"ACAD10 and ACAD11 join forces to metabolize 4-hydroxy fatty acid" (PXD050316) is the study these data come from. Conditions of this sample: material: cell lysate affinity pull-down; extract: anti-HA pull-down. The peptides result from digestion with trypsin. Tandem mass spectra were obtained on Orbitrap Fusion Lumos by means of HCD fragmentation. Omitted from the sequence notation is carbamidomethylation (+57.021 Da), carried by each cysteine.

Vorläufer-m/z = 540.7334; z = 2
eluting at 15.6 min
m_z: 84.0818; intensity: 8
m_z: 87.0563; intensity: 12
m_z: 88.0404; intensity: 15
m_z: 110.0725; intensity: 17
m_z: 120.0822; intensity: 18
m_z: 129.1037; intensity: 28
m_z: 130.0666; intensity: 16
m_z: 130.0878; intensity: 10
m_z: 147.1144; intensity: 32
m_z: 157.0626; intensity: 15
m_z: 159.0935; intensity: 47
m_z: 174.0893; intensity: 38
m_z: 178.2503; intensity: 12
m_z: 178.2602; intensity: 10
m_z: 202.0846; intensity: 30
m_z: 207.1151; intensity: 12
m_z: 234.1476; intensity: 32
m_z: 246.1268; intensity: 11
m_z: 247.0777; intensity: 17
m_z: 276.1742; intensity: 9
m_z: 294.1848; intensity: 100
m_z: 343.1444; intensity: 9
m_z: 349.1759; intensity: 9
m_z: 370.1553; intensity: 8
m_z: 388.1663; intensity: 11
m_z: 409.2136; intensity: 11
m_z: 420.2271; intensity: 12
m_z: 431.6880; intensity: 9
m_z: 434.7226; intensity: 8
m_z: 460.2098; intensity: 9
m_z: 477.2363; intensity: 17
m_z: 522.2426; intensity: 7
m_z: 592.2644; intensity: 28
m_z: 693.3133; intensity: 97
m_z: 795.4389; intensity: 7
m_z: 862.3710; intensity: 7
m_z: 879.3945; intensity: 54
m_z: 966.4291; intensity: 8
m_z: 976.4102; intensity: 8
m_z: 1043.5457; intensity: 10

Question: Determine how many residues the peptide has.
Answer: 9 residues in total.

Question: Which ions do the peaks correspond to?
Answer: 84.0818 -> immonium K-NH3, 87.0563 -> a1, 88.0404 -> immonium D, 129.1037 -> y1-H2O, 130.0878 -> y1-NH3, 147.1144 -> y1, 159.0935 -> immonium W, 174.0893 -> a2, 202.0846 -> b2, 234.1476 -> y2, 349.1759 -> y3, 370.1553 -> b3-H2O, 388.1663 -> b3, 431.6880 -> y7-NH3++, 460.2098 -> y4-NH3, 477.2363 -> y4, 592.2644 -> y5, 693.3133 -> y6, 862.3710 -> y7-NH3, 879.3945 -> y7, 966.4291 -> y8

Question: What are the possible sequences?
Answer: NSWTDQDSK, probability 99%

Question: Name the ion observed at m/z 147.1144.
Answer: At m/z 147.1144: y1, corresponding to the last residue (K), charge 1+.

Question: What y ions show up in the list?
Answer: y1, y2, y3, y4, y5, y6, y7 and y8.

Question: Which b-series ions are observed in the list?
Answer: b2 and b3.

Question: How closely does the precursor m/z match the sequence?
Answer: The calculated value is m/z 540.7333, and the resulting error is +0.3 ppm.